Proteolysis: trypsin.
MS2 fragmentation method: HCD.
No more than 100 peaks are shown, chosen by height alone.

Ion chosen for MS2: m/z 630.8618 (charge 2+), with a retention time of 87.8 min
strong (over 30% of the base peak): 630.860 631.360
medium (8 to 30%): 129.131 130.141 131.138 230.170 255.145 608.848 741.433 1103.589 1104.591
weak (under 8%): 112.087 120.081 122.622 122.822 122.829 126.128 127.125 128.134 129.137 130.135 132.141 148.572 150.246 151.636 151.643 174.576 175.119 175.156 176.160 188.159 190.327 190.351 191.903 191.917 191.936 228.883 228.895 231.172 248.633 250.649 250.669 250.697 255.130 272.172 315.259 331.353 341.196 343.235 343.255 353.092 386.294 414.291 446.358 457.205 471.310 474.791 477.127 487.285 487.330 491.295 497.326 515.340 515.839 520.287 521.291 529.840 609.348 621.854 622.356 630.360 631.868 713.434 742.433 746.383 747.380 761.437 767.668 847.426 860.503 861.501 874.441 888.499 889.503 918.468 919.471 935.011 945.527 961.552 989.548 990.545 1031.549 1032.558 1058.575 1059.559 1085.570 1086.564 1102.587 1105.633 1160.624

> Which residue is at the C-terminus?
Residue: arginine (R).

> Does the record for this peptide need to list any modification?
Yes. To report: a TMT 6/10/11-plex tag on the N-terminus.

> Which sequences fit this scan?
1) (+229.16)-LATPEFTPR - 99%

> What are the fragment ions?
112.087: imm. R-17, 120.081: imm. F, 126.128: tag reporter, 127.125: tag reporter, 128.134: tag reporter, 129.131: tag reporter, 129.137: tag reporter, 130.135: tag reporter, 130.141: tag reporter, 131.138: tag reporter, 132.141: tag reporter isotope, 175.119: y1, 230.170: tag ion, 231.172: tag ion isotope, 255.145: y2-17, 272.172: y2, 315.259: a1, 343.255: b1, 386.294: a2, 414.291: b2, 497.326: b3-18, 515.340: b3, 520.287: y4, 521.291: y4 isotope, 621.854: parent-18^2+, 622.356: parent-18^2+ isotope, 630.860: parent^2+, 631.360: parent^2+ isotope, 631.868: parent^2+ 2nd isotope, 713.434: a5, 741.433: b5, 742.433: b5 isotope, 746.383: y6, 747.380: y6 isotope, 847.426: y7, 860.503: a6, 861.501: a6 isotope, 888.499: b6, 889.503: b6 isotope, 918.468: y8, 919.471: y8 isotope, 961.552: a7, 989.548: b7, 990.545: b7 isotope

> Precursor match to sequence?
Computed m/z 630.8611, giving +1.1 ppm error.

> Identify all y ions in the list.
y1, y2, y4, y6, y7 and y8.

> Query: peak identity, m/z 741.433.
It is b5 at m/z 741.433: the first 5 residues (LATPE), charge 1+.